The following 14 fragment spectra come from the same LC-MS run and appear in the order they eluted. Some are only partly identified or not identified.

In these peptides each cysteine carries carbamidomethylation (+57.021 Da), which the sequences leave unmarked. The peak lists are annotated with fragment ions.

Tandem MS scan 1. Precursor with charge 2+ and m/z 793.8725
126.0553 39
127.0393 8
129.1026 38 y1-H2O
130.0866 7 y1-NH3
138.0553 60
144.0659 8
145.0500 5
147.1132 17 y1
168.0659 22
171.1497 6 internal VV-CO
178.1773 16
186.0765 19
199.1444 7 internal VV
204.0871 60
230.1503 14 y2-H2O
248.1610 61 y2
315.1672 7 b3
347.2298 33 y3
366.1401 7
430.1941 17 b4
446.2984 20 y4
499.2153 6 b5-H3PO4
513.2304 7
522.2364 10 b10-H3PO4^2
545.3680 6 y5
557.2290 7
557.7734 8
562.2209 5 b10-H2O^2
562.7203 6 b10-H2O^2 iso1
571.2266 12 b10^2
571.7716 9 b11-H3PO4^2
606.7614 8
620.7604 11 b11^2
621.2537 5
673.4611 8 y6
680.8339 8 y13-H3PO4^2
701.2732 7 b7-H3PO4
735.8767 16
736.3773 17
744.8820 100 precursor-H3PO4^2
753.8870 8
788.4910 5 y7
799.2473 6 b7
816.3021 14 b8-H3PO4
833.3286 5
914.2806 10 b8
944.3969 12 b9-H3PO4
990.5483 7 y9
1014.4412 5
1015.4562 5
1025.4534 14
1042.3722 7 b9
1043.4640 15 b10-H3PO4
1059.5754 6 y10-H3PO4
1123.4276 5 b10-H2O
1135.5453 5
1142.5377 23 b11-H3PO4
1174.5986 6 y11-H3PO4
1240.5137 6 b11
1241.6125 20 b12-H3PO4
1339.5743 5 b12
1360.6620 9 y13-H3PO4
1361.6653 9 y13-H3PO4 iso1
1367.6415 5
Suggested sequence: KGEDS(ph)SDDKVVVTK, probability 0.95
Modified residues: phosphorylation on S5
Chemical formula: C62H108N17O29P
Precursor mass error: +4.3 ppm
Cleavages seen: 10 of 13
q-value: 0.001

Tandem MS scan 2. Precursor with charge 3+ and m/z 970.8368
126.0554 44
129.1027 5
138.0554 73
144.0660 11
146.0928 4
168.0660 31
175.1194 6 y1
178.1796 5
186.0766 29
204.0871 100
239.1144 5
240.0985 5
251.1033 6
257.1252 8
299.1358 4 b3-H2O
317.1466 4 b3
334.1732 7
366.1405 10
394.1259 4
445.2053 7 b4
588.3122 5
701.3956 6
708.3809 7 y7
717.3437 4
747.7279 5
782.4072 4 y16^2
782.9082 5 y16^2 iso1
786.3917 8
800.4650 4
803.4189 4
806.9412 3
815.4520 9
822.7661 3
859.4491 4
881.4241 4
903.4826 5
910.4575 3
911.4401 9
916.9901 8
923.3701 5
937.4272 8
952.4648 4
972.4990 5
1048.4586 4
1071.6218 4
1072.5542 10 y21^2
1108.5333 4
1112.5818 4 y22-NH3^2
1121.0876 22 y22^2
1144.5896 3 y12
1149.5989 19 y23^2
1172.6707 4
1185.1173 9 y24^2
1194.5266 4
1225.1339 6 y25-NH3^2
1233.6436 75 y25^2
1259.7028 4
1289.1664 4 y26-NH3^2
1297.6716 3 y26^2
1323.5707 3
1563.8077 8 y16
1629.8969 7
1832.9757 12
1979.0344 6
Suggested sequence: TSQQPAGPPAQQRPPPQGGPPQPGPGPQR, probability 0.90
Modified residues: none
Chemical formula: C125H196N42O39
Precursor mass error: +8.3 ppm
Cleavages seen: 10 of 28
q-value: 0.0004

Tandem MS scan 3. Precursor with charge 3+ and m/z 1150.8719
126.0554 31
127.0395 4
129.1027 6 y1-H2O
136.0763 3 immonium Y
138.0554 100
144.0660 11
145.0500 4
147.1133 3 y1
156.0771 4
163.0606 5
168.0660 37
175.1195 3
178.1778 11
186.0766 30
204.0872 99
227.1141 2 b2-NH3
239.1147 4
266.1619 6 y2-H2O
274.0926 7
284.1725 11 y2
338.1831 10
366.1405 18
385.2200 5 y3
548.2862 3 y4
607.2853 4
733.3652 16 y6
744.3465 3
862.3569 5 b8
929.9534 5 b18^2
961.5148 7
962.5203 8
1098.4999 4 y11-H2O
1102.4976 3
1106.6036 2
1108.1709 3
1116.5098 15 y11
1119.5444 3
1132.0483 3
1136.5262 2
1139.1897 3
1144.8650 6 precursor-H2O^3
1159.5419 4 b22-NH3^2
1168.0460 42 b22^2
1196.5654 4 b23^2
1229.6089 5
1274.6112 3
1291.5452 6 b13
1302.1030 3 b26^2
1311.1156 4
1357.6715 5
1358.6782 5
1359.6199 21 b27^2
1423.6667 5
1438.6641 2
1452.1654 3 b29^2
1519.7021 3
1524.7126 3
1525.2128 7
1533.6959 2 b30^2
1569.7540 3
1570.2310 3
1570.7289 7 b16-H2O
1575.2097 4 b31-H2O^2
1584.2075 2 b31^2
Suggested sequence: SREESSGEGSGVEILANRPYTDGPGGN(deam)GQYTHK, probability 0.90
Modified residues: deamidation on N27
Chemical formula: C143H220N44O56
Precursor mass error: +6.3 ppm
Cleavages seen: 11 of 32
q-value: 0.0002

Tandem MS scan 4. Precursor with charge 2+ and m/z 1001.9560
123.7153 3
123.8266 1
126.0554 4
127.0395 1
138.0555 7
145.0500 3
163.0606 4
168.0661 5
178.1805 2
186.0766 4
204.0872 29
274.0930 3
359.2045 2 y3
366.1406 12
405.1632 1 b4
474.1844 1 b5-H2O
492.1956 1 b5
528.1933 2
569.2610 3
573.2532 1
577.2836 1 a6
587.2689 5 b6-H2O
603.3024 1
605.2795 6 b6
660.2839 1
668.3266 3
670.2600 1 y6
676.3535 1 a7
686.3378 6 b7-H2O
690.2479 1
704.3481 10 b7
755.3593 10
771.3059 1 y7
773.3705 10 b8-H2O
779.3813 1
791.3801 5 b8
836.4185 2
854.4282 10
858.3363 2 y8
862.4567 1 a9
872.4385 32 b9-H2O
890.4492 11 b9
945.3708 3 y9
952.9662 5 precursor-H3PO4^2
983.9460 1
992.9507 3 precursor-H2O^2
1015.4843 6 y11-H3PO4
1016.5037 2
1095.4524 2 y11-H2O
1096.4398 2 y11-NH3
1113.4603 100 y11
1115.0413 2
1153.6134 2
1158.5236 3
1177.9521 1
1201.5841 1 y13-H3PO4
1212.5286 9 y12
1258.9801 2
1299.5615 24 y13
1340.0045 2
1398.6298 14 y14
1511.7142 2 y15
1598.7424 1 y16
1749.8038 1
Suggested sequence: TSSESIVSVPASSTSGS(ph)PSR, probability 0.75; or TSSESIVSVPASSTS(ph)GSPSR, probability 0.15
The peaks do not settle the modification site.

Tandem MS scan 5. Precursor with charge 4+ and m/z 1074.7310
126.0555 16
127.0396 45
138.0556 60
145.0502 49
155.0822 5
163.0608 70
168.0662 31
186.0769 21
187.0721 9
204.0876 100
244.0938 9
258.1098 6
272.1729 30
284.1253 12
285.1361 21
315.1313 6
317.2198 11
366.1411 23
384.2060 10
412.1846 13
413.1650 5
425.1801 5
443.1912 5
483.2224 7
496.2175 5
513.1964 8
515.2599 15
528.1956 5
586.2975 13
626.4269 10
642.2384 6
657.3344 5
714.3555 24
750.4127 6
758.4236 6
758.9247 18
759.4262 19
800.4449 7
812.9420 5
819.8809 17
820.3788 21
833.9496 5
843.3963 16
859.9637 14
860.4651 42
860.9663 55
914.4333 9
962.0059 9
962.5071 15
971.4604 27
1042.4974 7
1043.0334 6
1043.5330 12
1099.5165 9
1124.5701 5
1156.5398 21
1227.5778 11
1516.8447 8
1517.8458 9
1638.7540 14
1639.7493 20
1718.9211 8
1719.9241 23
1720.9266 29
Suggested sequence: no peptide assigned

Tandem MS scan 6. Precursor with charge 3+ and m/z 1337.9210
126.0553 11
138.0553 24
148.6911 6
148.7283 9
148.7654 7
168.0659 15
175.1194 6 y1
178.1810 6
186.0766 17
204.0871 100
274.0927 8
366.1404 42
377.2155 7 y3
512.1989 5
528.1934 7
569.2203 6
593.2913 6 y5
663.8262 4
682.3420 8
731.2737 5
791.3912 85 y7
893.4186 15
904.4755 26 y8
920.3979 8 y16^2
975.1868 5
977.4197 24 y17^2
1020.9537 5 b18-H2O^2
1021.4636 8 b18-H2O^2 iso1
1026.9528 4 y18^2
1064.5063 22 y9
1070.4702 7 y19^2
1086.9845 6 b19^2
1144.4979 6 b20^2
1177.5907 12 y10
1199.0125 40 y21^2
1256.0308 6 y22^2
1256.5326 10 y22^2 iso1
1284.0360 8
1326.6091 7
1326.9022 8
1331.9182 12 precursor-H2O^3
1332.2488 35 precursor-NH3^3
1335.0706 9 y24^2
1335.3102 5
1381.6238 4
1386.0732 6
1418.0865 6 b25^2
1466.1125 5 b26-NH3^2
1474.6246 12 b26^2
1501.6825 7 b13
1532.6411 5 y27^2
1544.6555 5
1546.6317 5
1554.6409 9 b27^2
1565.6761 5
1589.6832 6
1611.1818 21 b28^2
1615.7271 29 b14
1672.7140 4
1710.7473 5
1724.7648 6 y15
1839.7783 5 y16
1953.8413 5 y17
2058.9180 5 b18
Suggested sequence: VYDESIQLEHEGTNPCSVNN(deam)GDCSQLCLPTSETTR, probability 0.90
Modified residues: deamidation on N20
Chemical formula: C162H255N47O66S3
Precursor mass error: +5.2 ppm
Cleavages seen: 16 of 34
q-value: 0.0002

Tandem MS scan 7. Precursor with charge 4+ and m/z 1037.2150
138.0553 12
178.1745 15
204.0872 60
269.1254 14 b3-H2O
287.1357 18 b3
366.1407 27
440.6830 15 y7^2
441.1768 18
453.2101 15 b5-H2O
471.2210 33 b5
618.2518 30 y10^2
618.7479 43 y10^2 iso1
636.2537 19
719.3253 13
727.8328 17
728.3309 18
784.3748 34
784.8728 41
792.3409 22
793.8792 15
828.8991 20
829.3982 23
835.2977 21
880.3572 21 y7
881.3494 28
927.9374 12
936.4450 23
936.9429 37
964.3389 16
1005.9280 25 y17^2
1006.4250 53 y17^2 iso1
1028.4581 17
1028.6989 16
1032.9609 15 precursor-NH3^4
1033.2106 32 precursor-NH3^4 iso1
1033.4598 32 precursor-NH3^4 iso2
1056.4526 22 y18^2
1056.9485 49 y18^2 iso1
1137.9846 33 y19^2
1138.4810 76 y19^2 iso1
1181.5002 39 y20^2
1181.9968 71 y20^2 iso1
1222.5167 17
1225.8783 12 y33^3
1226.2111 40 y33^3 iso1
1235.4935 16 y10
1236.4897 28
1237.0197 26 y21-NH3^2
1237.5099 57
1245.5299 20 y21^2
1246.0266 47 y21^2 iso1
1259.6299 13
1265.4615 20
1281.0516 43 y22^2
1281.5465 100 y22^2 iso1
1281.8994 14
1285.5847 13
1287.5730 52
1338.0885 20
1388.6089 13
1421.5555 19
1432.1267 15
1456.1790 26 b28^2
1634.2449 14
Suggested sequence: ASQPSPPAQEAGYSTLAQSYTPDHPSELPEEPSS(ph)PQER, probability 0.70; or ASQPSPPAQEAGYSTLAQSYTPDHPSELPEEPS(ph)SPQER, probability 0.15; or something else, probability 0.15
The peaks do not settle the modification site.

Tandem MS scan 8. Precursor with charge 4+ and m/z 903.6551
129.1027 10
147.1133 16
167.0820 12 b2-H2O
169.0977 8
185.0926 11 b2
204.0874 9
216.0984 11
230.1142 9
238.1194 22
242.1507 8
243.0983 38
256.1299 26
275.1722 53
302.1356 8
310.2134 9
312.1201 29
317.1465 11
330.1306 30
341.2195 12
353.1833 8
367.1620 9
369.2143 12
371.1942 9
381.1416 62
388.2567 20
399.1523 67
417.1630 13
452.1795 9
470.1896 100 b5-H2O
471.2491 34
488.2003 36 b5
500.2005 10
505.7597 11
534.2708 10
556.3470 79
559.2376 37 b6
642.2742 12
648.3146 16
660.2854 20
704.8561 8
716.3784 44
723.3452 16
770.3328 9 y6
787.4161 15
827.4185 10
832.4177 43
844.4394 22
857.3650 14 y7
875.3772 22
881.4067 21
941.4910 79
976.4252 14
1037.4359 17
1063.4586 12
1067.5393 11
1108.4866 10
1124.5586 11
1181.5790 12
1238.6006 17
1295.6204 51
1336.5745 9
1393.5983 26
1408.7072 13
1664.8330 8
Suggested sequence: SPDTSAYCYETMEKITKTPQASTYSYETSDR with an M+1 precursor, probability 0.50; or SPDTSAYCYETMEKITKTPQ(deam)ASTYSYETSDR, probability 0.05; or something else, probability 0.45
Deamidation and a 13C precursor both add about 1 Da.

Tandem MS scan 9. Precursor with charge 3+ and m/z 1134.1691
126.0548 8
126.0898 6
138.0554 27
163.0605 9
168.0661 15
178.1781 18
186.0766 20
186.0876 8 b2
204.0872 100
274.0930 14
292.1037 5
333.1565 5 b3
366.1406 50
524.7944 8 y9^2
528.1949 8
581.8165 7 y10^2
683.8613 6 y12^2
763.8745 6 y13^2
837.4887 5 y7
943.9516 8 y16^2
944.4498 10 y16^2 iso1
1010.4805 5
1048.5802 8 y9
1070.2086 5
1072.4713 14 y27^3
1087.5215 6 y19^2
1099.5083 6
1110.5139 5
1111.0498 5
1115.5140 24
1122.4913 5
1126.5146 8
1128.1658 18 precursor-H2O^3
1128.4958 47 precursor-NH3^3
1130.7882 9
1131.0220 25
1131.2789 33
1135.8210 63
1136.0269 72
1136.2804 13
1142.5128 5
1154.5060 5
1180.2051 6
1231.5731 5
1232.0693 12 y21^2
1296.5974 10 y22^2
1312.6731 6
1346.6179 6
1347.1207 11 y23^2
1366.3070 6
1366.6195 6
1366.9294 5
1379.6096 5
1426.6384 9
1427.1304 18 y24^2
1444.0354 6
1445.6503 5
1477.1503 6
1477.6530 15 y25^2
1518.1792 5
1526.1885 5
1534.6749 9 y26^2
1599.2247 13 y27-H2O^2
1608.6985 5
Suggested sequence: ANFNTCTECQ(deam)STVCSLCGFNPNPHLTEIK, probability 0.80; or ANFN(deam)TCTECQSTVCSLCGFNPNPHLTEIK, probability 0.15
The peaks do not settle the modification site.

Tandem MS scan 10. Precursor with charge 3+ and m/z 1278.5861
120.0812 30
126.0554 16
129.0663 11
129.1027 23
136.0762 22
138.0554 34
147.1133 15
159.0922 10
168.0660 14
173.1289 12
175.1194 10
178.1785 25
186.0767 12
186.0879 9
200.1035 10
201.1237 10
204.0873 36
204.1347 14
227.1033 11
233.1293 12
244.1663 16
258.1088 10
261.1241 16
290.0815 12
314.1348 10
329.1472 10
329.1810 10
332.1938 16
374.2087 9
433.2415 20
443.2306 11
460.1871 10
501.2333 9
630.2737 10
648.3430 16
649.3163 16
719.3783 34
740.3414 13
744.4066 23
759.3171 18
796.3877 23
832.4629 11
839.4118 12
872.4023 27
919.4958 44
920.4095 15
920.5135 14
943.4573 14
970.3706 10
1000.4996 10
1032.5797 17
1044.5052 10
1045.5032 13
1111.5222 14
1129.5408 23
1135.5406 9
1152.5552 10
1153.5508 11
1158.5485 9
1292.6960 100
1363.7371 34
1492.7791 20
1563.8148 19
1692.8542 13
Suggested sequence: unknown

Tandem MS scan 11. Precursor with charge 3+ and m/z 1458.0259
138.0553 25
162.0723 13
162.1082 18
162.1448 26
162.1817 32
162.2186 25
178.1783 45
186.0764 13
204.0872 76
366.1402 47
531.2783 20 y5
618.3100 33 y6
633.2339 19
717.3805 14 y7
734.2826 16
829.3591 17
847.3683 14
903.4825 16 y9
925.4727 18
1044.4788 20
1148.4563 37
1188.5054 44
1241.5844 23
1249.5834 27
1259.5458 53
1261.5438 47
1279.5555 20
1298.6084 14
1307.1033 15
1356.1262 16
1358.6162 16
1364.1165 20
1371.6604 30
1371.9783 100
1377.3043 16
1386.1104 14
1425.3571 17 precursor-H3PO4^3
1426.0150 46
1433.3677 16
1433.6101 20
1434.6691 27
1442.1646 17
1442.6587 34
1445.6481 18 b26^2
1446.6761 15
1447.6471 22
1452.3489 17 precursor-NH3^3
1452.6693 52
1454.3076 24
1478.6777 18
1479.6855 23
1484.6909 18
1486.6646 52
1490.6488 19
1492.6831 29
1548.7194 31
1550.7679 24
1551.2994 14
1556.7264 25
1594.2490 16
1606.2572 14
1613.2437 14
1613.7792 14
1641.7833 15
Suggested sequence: TQEPAEPQKDELLGFTDQSFSPEDAESLS(ph)VLSVVSPDTAK, probability 0.20; or T(ph)QEPAEPQKDELLGFTDQSFSPEDAESLSVLSVVSPDTAK, probability 0.20; or TQEPAEPQKDELLGFTDQSFSPEDAES(ph)LSVLSVVSPDTAK, probability 0.10; or something else, probability 0.50
The peaks do not settle the modification site.

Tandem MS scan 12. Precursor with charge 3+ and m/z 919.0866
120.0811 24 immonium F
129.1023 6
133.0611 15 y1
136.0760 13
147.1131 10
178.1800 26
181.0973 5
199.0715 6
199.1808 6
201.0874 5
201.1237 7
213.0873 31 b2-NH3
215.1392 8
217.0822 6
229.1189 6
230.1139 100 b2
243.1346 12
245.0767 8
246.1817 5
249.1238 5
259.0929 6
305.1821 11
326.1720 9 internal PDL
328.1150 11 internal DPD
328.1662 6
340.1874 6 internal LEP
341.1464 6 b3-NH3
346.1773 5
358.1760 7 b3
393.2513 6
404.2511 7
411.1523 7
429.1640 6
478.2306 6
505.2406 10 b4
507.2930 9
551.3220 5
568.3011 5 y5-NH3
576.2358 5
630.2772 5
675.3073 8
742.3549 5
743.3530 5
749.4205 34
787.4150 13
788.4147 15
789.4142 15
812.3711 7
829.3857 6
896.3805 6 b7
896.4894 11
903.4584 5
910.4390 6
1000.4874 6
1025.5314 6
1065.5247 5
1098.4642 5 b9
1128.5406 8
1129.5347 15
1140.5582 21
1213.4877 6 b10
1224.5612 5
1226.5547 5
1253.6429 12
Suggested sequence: TQQFFDEMADPDLLEESSSLLEPN, probability 0.90
Modified residues: none
Chemical formula: C119H179N27O46S
Precursor mass error: +5.9 ppm
Cleavages seen: 7 of 23
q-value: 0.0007

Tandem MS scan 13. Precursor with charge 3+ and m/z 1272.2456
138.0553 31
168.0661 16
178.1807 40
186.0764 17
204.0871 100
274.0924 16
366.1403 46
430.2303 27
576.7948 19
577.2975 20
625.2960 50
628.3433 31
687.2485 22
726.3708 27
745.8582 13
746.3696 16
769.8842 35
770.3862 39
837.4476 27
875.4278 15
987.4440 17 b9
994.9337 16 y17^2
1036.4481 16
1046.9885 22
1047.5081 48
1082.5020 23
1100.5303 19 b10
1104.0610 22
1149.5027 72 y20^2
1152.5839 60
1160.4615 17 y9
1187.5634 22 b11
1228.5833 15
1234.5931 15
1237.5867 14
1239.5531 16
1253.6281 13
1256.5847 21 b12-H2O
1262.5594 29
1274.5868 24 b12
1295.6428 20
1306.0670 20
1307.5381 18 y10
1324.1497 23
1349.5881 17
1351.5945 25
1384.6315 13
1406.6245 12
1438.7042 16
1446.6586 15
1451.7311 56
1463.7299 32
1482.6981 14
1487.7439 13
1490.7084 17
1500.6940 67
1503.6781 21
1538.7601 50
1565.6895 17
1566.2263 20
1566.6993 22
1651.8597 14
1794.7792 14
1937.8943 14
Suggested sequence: QGLEAMDEILSSP(ox)EPPDPAEVGDLFYDCVDTEMK with an M+1 precursor, probability 0.25; or QGLEAM(ox)DEILSSPEPPDPAEVGDLFYDCVDTEMK with an M+1 precursor, probability 0.20; or QGLEAMDEILSSPEP(ox)PDPAEVGDLFYDCVDTEMK with an M+1 precursor, probability 0.05; or QGLEAMDEILSSPEPP(ox)DPAEVGDLFYDCVDTEMK with an M+1 precursor, probability 0.05; or something else, probability 0.45
The peaks do not settle the modification site.

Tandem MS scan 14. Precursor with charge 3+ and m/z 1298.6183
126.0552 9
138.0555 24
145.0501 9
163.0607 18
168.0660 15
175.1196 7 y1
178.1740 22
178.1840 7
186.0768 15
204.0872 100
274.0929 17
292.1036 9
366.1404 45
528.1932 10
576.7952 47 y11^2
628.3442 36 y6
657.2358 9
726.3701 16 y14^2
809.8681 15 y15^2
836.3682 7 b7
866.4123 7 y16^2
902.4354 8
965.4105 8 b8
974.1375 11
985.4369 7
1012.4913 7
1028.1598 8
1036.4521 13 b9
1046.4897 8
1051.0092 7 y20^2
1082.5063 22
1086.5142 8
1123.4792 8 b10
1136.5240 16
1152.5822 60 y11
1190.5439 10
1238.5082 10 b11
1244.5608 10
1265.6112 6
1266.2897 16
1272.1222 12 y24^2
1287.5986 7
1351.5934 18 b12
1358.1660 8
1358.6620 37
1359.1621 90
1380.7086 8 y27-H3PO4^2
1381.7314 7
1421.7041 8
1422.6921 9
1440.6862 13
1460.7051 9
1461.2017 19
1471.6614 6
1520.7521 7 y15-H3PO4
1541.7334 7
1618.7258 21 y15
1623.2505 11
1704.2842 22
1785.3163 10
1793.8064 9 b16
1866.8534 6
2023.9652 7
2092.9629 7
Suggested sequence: TLYEEAEEASDISQQVANLAIS(ph)PTTPGPSWPGDALR, probability 0.85; or something else, probability 0.15
Modified residues: phosphorylation on S22
Chemical formula: C166H258N43O63P
Precursor mass error: +7.4 ppm
Cleavages seen: 13 of 35
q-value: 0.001

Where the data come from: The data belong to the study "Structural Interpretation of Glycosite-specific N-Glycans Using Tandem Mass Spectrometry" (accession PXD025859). Experimental condition: organism: Mus musculus; material: brain; treatment: untreated; extract: MAX glycopeptide enrichment. The protein sample was treated with trypsin for digestion. The instrument in this experiment was Orbitrap Fusion Lumos; ions were fragmented by HCD.